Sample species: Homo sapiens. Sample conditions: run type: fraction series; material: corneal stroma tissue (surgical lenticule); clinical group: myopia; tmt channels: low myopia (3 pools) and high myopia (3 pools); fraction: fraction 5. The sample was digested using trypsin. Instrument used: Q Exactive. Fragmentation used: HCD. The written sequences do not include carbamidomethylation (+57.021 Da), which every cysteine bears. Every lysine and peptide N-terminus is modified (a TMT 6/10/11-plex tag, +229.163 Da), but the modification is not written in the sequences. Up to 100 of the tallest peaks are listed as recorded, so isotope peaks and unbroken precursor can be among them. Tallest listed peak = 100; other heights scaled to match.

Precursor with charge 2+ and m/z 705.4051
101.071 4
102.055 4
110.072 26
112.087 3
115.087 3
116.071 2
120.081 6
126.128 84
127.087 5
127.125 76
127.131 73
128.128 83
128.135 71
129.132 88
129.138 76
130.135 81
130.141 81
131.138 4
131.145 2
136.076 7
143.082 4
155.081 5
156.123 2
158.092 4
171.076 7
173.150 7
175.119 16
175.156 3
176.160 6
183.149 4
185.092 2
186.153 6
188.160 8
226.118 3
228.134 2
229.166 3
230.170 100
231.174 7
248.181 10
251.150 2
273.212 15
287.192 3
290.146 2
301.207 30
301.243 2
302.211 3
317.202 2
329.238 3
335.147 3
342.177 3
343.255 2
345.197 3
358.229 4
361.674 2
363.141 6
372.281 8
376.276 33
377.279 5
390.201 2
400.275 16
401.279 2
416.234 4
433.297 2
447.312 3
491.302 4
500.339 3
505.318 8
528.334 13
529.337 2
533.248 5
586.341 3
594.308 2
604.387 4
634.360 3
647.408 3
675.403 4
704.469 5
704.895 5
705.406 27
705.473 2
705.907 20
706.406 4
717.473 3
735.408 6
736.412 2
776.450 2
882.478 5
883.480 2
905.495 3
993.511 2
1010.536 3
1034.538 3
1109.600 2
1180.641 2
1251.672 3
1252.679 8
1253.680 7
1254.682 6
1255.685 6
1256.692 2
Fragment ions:
m/z 230.170: intact tag
m/z 129.132: reporter
m/z 126.128: reporter
m/z 128.128: reporter
m/z 130.141: reporter
m/z 130.135: reporter
m/z 127.125: reporter
m/z 129.138: reporter
m/z 127.131: reporter
m/z 128.135: reporter
m/z 376.276: y1
m/z 301.207: b1
m/z 705.406: prec 2+
m/z 705.907: prec 2+ isotope
m/z 400.275: b2
m/z 273.212: a1
m/z 528.334: b3
m/z 372.281: a2
m/z 505.318: y2
m/z 231.174: intact tag isotope
m/z 735.408: y4
m/z 120.081: Imm-F
m/z 882.478: y5
m/z 377.279: y1 isotope
m/z 706.406: prec 2+ 2nd isotope
m/z 101.071: Imm-Q
m/z 131.138: reporter
m/z 102.055: Imm-E
m/z 675.403: b4
m/z 634.360: y3
m/z 302.211: b1 isotope
m/z 905.495: b6
m/z 647.408: a4
m/z 500.339: a3
m/z 1010.536: y6
m/z 1034.538: b7
m/z 529.337: b3 isotope
m/z 131.145: reporter
m/z 883.480: y5 isotope
m/z 776.450: b5
m/z 993.511: y6-NH3
m/z 401.279: b2 isotope
m/z 1109.600: y7
m/z 736.412: y4 isotope
Best candidate: AVQFTEEK
Estimated probability: 0.99
Other candidates: -
Modifications: only the fixed ones
Formula: C58[13C]8H106N12[15N]2O19
Precursor mass error: -0.8 ppm
Observed mass: 1408.796 Da
Stretches of unproven order: none